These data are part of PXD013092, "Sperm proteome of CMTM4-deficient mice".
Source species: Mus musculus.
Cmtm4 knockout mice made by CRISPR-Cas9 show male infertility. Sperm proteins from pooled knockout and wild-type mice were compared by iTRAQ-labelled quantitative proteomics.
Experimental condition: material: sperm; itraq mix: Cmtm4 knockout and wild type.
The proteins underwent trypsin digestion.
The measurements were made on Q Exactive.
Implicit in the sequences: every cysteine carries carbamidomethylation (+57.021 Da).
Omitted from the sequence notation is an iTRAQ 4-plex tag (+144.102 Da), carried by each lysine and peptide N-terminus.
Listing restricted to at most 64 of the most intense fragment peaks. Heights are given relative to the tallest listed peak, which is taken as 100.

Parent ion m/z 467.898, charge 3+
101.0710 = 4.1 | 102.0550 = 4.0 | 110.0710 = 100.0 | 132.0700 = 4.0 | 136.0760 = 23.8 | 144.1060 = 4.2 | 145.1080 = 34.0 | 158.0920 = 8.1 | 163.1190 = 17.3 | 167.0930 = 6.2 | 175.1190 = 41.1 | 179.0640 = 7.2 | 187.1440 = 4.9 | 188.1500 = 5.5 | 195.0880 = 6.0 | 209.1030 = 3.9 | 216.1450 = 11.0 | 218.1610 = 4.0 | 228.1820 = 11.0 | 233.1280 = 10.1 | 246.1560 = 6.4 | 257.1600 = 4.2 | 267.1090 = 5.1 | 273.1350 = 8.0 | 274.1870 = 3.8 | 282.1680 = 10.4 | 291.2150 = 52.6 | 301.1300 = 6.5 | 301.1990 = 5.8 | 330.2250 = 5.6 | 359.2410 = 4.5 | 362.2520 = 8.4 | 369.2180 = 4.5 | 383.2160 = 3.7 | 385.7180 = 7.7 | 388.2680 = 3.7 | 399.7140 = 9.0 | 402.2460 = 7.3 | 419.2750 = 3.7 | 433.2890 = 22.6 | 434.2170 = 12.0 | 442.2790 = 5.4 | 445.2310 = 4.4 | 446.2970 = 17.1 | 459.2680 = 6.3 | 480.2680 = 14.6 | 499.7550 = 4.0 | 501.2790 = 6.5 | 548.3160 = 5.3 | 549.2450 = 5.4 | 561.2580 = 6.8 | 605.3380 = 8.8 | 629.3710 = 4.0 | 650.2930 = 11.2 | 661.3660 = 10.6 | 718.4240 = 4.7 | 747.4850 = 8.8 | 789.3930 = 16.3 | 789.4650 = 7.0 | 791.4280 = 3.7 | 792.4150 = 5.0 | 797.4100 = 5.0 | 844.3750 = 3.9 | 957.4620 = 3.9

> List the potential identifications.
HYLGHTDCVR
Confidence: high, 99%
Runners-up: n/a

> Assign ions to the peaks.
| m/z | ion |
|---|---|
| 175.1190 | y1 |
| 274.1870 | y2 |
| 434.2170 | y3 |
| 549.2450 | y4 |
| 650.2930 | y5 |
| 844.3750 | y7 |
| 957.4620 | y8 |
| 282.1680 | b1 |
| 445.2310 | b2 |
| 158.0920 | y1-NH3 |
| 257.1600 | y2-NH3 |
| 110.0710 | H immonium |
| 136.0760 | Y immonium |
| 145.1080 | intact tag |

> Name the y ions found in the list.
y1, y2, y3, y4, y5, y7 and y8.